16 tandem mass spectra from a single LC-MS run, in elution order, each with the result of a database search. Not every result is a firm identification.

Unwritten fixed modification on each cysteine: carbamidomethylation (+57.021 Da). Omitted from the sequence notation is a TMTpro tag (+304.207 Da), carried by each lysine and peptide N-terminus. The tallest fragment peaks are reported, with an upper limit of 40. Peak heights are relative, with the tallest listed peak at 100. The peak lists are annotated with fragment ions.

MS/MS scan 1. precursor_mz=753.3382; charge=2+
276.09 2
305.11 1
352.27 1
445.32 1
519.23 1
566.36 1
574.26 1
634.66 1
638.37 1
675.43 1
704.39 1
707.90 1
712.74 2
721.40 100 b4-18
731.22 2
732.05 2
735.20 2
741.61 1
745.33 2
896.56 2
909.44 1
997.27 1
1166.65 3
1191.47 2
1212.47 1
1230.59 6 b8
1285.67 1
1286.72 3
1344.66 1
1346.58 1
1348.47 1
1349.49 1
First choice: GM[Oxidation]ETCAMETR
Assignment confidence: 0.90
Other possibilities: -
Mods: oxidation on M2 | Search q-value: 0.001 | Protein: Cleavage stimulation factor subunit 2 tau variant (CSTF2T, Q9H0L4) | Measured neutral mass: 1504.662 Da | Stretches of unproven order: G1-E8, T9-R10

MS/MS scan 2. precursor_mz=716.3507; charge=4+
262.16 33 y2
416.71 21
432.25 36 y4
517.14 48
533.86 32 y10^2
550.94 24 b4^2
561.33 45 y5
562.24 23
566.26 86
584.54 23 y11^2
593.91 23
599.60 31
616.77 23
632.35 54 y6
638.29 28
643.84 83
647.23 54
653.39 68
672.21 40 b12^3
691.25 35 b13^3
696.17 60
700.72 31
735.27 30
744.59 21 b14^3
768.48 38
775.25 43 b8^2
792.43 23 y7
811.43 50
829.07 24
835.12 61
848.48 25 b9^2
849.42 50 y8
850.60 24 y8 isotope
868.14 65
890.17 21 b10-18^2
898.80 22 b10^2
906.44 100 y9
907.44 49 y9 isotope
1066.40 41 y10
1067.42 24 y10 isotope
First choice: PKHEFSVDM[Oxidation]TCGGCAEAVSR
Assignment confidence: 0.99
Other possibilities: -
Mods: oxidation on M9 | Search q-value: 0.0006 | Protein: Copper transport protein ATOX1 (ATOX1, O00244) | Measured neutral mass: 2861.374 Da | Stretches of unproven order: P1-E4, F5-D8, A17-V18, S19-R20

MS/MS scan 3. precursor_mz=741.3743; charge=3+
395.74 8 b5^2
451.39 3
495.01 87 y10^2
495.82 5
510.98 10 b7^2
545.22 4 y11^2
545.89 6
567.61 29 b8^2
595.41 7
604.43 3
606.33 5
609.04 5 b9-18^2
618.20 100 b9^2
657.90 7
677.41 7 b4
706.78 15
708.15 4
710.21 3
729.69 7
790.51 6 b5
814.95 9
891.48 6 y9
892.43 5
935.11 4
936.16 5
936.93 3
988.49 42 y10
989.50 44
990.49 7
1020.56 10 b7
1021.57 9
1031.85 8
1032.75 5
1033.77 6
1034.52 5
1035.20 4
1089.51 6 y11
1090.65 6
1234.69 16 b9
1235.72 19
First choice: SVDALDDLTPPSTAESGSR
Assignment confidence: 0.90
Other possibilities: -
Mods: only the fixed ones | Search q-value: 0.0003 | Protein: Lipolysis-stimulated lipoprotein receptor (LSR, Q86X29) | Measured neutral mass: 2221.101 Da | Stretches of unproven order: S1-A4, P11-R19

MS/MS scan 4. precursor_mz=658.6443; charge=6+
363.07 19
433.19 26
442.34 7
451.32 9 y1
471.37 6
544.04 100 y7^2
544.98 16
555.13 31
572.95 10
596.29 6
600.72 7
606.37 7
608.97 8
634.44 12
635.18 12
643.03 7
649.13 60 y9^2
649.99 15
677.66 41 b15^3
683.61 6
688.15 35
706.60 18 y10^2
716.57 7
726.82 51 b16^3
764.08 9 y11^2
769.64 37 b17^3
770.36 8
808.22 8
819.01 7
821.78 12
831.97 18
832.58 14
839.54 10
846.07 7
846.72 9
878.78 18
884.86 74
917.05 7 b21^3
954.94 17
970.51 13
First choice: GPPQQHGHHNEFDDEFEDDDPLPAIGHCK
Assignment confidence: 0.90
Other possibilities: -
Mods: only the fixed ones | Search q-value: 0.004 | Protein: Formin-binding protein 1-like (FNBP1L, Q5T0N5) | Measured neutral mass: 3945.822 Da | Stretches of unproven order: G1-E15, P23-C28

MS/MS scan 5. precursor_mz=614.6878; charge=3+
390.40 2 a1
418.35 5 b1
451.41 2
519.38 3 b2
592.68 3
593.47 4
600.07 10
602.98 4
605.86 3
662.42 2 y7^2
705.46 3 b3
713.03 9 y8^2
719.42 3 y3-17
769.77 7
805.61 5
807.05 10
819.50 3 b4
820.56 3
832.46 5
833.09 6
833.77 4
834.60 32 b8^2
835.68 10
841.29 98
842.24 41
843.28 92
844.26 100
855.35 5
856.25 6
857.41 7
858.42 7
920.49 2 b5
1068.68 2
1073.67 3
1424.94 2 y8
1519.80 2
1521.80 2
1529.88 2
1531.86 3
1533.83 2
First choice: ITWNTWKER
Assignment confidence: 0.90
Other possibilities: -
Mods: only the fixed ones | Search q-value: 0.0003 | Protein: NIF3-like protein 1 (NIF3L1, Q9GZT8) | Measured neutral mass: 1841.042 Da | Stretches of unproven order: W6-E8

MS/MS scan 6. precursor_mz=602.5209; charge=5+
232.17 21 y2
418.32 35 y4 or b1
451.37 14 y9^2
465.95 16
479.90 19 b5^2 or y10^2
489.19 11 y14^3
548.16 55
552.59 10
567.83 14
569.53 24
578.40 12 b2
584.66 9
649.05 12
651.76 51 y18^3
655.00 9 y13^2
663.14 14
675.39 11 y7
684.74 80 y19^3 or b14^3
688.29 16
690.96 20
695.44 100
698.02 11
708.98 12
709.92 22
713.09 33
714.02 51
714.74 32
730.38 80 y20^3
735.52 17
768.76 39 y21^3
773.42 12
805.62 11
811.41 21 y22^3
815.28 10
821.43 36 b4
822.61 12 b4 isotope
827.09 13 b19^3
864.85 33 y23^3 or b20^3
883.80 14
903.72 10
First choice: LCQDHVNFPERPRPGLLGSIGEGR
Assignment confidence: 0.99
Other possibilities: -
Mods: only the fixed ones | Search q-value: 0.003 | Protein: Isoform 2 of Proto-oncogene c-Rel (REL, Q04864-2) | Measured neutral mass: 3007.568 Da | Stretches of unproven order: L1-C2, H5-V6, N7-E10, P12-G15, G18-S19, I20-E22, G23-R24

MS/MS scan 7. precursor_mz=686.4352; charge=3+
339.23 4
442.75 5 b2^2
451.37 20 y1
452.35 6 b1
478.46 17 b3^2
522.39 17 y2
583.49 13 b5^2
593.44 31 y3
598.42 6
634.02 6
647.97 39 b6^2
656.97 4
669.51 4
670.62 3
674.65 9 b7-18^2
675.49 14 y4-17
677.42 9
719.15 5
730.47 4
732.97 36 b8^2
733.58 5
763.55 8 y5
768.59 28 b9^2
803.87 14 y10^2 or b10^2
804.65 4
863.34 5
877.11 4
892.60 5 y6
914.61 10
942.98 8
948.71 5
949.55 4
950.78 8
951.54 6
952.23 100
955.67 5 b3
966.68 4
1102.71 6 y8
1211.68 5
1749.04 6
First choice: FKAPLEAVAAK
Assignment confidence: 0.99
Other possibilities: -
Mods: only the fixed ones | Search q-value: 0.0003 | Protein: Secretoglobin family 1D member 1 (SCGB1D1, O95968) | Measured neutral mass: 2056.284 Da | Stretches of unproven order: P4-L5, A7-V8

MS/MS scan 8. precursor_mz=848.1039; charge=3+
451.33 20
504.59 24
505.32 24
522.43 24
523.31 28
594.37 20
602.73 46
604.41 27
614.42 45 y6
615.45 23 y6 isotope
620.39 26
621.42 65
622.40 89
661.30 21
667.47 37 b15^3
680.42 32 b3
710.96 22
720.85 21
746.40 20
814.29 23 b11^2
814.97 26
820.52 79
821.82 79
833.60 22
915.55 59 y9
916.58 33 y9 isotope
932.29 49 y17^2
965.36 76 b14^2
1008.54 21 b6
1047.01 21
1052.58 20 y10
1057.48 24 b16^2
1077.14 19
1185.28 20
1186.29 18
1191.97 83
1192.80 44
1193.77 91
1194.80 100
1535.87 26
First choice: LFDRGDFYTAHGEDALLAAR
Assignment confidence: 0.90
Other possibilities: -
Mods: only the fixed ones | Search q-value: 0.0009 | Protein: DNA mismatch repair protein Msh2 (MSH2, P43246) | Measured neutral mass: 2541.290 Da | Stretches of unproven order: L1-D3, R4-D6, F7-A10, G12-D14, L17-R20

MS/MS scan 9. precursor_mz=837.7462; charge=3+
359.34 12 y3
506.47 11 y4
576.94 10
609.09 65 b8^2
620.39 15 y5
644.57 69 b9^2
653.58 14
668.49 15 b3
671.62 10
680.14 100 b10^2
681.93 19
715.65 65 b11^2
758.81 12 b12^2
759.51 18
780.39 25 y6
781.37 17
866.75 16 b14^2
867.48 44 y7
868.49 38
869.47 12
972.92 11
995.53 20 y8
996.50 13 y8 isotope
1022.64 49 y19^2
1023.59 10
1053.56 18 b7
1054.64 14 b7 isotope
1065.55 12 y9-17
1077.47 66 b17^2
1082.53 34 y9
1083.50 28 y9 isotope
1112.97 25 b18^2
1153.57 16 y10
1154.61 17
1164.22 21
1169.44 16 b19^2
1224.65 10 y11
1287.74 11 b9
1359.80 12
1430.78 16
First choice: YAESLGQYAAASQSCNFALR
Assignment confidence: 0.99
Other possibilities: -
Mods: only the fixed ones | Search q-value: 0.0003 | Protein: N-alpha-acetyltransferase 25, NatB auxiliary subunit (NAA25, Q14CX7) | Measured neutral mass: 2510.217 Da | Stretches of unproven order: A2-E3, S4-Q7

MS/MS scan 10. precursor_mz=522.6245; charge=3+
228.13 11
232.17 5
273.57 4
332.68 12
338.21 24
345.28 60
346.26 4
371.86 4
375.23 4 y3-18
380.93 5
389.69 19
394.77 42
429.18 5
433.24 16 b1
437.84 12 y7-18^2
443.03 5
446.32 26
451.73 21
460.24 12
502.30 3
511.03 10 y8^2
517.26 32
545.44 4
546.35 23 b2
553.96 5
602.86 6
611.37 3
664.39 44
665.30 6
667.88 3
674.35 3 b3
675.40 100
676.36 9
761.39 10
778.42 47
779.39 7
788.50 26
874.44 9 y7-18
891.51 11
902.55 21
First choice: QLQQELEAFR
Assignment confidence: 0.55
Other possibilities: SLAVLTYDHSR 0.05; other 0.40
The evidence is split between these peptides.
Measured neutral mass: 1564.852 Da

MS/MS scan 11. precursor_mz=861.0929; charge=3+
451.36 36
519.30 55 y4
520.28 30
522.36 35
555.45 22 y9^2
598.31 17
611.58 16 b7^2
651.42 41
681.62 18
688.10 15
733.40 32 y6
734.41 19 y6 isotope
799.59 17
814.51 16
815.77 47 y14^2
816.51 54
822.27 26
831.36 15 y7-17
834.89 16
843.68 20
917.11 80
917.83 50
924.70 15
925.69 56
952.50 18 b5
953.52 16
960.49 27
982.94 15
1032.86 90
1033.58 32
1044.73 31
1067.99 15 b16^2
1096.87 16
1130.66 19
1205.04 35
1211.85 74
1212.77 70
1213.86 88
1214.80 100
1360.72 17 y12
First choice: CLCVDRLPPGFNDVDALCR
Assignment confidence: 0.90
Other possibilities: -
Mods: only the fixed ones | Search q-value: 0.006 | Protein: Ribonucleoprotein PTB-binding 1 (RAVER1, Q8IY67) | Measured neutral mass: 2580.257 Da | Stretches of unproven order: C1-D5, R6-L7, P8-G10, F11-D13, V14-D15, L17-R19

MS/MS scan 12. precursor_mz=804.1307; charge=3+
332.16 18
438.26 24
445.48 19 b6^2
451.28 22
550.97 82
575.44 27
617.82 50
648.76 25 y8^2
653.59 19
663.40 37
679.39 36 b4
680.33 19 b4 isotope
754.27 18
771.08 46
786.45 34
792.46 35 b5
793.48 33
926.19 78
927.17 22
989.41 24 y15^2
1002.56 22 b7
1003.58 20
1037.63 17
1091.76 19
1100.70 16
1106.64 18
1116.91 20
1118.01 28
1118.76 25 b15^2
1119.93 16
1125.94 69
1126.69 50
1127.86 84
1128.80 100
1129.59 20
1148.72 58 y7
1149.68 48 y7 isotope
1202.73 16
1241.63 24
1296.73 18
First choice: ESSALPLLFPCGNLKR
Assignment confidence: 0.90
Other possibilities: -
Mods: only the fixed ones | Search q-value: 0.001 | Protein: Uroporphyrinogen-III synthase (Mgu, P10746) | Measured neutral mass: 2409.370 Da | Stretches of unproven order: S2-A4, P10-K15

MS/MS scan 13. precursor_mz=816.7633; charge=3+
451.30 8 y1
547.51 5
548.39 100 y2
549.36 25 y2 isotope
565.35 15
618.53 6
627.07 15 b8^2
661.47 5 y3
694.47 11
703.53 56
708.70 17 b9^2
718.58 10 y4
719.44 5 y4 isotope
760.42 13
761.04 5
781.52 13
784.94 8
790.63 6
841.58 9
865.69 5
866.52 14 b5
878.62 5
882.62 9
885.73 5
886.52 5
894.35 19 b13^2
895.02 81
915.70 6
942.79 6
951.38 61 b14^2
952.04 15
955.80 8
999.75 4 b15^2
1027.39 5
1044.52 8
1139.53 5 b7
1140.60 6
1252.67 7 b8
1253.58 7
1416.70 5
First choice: ACENSCILYSDLGLPK
Assignment confidence: 0.90
Other possibilities: -
Mods: only the fixed ones | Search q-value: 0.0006 | Protein: Protein BTG3 (BTG3, Q14201) | Measured neutral mass: 2447.268 Da | Stretches of unproven order: A1-S5, C6-I7, S10-L12

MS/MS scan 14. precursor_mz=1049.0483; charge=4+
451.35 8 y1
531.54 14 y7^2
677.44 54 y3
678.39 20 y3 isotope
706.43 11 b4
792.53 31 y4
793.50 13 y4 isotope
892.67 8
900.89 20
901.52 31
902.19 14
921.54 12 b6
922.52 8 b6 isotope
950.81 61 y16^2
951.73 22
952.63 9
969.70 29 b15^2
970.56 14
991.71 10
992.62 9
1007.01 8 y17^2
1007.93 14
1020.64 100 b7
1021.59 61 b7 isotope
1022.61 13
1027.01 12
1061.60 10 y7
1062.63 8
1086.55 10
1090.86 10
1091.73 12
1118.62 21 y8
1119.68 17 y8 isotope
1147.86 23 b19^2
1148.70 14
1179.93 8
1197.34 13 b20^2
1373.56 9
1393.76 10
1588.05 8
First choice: NTSVTNVPNMSQMQTSVGIVPTQAIATGPTADPEK
Assignment confidence: 0.90
Other possibilities: -
Mods: only the fixed ones | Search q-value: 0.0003 | Protein: CREB-binding protein (CREBBP, Q92793) | Measured neutral mass: 4192.164 Da | Stretches of unproven order: N1-V4, T5-N6, P8-T15, S16-G18, P21-T27, P29-A31, P33-E34

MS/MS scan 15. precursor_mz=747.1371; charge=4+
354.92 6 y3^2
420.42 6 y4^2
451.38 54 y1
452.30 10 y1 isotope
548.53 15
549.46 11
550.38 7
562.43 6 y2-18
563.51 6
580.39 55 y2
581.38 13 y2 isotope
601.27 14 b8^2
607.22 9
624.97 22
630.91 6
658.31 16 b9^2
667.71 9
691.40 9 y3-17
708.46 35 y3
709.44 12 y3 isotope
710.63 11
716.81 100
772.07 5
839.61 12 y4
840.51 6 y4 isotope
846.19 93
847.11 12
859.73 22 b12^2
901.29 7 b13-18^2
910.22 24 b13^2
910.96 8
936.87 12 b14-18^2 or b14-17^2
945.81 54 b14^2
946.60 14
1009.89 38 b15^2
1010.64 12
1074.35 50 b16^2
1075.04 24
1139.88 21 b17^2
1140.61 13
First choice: LLGYDVHVLCDQTAQEMQEK
Assignment confidence: 0.99
Other possibilities: -
Mods: only the fixed ones | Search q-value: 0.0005 | Protein: Caspase-2 (CASP2, P42575) | Measured neutral mass: 2984.519 Da | Stretches of unproven order: L1-V8, C10-Q12

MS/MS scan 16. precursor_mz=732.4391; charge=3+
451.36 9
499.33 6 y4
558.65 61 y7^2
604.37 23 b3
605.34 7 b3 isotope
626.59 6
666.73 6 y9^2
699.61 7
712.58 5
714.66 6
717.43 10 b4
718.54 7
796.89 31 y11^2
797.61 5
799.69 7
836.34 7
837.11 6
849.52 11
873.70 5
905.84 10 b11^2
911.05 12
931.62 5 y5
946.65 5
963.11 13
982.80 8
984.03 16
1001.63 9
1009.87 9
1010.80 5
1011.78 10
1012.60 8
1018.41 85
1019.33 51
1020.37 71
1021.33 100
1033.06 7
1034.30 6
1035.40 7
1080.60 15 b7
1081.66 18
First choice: AIDLFTDAIKLNPR
Assignment confidence: 0.99
Other possibilities: -
Mods: only the fixed ones | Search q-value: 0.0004 | Measured neutral mass: 2194.295 Da | Stretches of unproven order: A1-D3, T6-D7, A8-I9, N12-R14

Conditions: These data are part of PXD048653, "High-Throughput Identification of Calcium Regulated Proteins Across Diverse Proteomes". Species of origin: Homo sapiens. Experimental condition: strain: HEK293T; material: cell lysate, soluble fraction after heating; treatment: thermal gradient 42-62 °C (PISA); fraction: 3. For digestion, trypsin was used. Mass spectrometer Orbitrap Eclipse, fragmentation CID. Fragment tolerance: 0.5 m/z.